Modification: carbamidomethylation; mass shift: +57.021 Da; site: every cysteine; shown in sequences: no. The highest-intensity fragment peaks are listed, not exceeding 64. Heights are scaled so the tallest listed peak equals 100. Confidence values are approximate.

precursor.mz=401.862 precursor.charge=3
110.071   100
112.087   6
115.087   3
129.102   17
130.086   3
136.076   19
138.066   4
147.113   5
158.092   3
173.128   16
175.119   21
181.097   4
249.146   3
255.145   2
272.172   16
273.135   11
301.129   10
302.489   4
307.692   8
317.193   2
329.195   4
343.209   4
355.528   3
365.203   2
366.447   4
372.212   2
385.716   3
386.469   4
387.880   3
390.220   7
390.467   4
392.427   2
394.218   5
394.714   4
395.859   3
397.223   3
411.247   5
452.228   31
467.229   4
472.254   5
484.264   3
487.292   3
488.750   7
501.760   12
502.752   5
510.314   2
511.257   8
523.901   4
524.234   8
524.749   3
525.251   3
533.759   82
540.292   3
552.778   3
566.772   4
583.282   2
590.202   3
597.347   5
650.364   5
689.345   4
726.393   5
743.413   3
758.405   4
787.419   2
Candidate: HYCESVRPR [99%]
Modifications: only the fixed ones
Chemical formula: C50H78N18O15S
Matched intensity: 65%
Backbone bonds with an ion: 6 of 8
Species: Mus musculus
Precursor neutral mass: 1202.564 Da
Marked peaks: 110.071: imm(H); 533.759: y8++; 452.228: y7++; 175.119: y1+; 136.076: imm(Y); 272.172: y2+; 273.135: a2+; 301.129: b2+; 307.692: y5++; 112.087: imm(R-NH3); 411.247: y3-NH3+; 726.393: y6-NH3+; 597.347: y5-NH3+; 472.254: int. ESVR; 343.209: int. SVR; 395.859: p-H2O+++; 525.251: y8-NH3++; 158.092: y1-NH3+; 590.202: b4+; 524.749: y8-H2O++; 743.413: y6+; 372.212: y6++; 510.314: y4-NH3+; 255.145: y2-NH3+

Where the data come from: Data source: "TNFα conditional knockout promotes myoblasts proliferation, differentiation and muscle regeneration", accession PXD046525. Taxonomy: Mus musculus. Sample details: material: primary myoblasts; genotype: floxed control (Tnf flox); time: 2 days differentiation; extract: nuclear protein fraction. The protease used was trypsin. Tandem mass spectra were obtained on Orbitrap Exploris 480 by means of HCD fragmentation.